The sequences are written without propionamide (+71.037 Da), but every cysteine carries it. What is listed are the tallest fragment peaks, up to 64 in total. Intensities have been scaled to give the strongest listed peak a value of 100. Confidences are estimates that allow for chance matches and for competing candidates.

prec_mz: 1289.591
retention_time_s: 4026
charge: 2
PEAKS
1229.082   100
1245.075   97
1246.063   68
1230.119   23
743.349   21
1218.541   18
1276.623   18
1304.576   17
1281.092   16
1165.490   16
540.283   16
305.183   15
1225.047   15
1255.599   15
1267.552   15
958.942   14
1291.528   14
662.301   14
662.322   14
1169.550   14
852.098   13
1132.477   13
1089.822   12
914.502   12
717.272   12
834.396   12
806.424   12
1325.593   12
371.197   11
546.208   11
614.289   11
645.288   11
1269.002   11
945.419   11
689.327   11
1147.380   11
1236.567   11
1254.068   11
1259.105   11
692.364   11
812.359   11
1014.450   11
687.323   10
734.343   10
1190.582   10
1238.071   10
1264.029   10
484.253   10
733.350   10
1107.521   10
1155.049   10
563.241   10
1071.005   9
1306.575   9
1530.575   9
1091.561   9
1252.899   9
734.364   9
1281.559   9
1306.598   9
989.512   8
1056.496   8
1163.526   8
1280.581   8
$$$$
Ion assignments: no ion series assigned
Top hit: none found

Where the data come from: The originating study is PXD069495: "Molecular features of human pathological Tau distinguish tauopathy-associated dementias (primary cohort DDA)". This sample is of Homo sapiens origin. The sample: material: cerebral cortex; clinical group: Alzheimer disease; extract: sarkosyl-insoluble fraction. The enzyme used for digestion was trypsin. Instrument = timsTOF Pro.